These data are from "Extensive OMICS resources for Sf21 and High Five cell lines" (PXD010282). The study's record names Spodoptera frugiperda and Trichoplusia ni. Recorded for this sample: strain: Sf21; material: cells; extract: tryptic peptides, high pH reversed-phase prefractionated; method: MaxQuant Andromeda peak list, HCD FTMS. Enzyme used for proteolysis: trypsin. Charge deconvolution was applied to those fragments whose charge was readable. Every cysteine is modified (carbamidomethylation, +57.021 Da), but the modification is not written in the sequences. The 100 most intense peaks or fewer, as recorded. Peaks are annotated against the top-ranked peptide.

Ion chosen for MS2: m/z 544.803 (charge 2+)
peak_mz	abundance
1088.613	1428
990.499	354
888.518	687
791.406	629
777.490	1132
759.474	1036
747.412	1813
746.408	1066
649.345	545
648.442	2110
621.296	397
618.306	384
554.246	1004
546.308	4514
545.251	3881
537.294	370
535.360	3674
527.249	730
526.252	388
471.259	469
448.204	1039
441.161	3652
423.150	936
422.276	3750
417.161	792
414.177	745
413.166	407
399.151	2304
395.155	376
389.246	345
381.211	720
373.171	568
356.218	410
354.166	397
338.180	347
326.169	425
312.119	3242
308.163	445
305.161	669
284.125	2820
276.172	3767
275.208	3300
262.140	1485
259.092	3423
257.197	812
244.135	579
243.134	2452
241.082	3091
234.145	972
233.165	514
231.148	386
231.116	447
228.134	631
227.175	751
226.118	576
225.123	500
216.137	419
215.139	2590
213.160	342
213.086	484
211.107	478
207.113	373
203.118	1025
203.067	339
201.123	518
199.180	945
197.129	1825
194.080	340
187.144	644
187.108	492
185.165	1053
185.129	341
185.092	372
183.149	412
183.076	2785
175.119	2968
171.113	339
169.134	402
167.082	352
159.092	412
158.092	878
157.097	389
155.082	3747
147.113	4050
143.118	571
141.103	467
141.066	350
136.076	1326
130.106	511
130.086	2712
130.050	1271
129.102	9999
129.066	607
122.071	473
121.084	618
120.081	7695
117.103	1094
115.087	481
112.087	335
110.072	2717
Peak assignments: 147.113 y1 +K, 275.208 y2 +K, 422.276 y3 +F, 535.360 y4 +I, 648.442 y5 +I, 777.490 y6 +E, 389.246 y6²⁺, 183.076 b2 +[Gln->pyro-Glu]-QA, 312.119 b3 +E, 441.161 b4 +E, 554.246 b5 +I, 129.102 y1-H2O, 130.086 y1-NH3, 257.197 y2-H2O, 759.474 y6-H2O, 888.518 y7-H2O, 423.150 b4-H2O, 155.082 a2, 284.125 a3, 413.166 a4, 526.252 a5, 356.218 int(EII), 120.081 immonium F, 121.084 immonium F 13C, 130.106 y1-H2O 13C
Match: [Gln->pyro-Glu]-QAEEIIFKK 99%
Modifications: cyclisation to pyroglutamate on the N-terminus
Formula: C51H81N11O15
Matched intensity: 46%
Bond coverage: 7 of 8
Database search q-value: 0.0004
Source protein: Aspartate aminotransferase (LOC118273610, A0A9R0EP19)
Position in protein: 81-89
Measured neutral mass: 1087.591 Da